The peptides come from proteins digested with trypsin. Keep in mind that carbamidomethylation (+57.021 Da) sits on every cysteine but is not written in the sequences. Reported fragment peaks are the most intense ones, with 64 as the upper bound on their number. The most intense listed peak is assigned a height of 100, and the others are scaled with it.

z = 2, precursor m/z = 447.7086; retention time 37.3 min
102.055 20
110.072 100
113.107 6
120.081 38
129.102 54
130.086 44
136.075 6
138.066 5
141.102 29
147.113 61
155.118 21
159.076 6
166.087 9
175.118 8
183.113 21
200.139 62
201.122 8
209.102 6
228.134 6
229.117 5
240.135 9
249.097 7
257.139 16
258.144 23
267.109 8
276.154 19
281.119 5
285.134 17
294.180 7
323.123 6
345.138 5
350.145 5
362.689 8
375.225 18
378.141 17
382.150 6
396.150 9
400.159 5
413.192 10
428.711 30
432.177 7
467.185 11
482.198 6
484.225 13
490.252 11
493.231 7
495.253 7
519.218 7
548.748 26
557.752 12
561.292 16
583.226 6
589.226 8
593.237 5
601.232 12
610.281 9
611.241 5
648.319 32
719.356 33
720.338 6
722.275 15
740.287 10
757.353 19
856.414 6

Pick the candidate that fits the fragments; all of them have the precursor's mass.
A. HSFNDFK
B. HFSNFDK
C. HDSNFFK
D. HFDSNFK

Selected: D, HFDSNFK. Matching b and y ions: 4 for A, 4 for B, 4 for C and 8 for D.

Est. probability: 99%
Peaks accounted for: 147.113 [y1] | 294.180 [y2] | 495.253 [y4] | 610.281 [y5] | 757.353 [y6] | 285.134 [b2] | 400.159 [b3] | 601.232 [b5] | 129.102 [y1-H2O] | 130.086 [y1-NH3] | 382.150 [b3-H2O] | 583.226 [b5-H2O] | 257.139 [a2] | 110.072 [imm H] | 120.081 [imm F]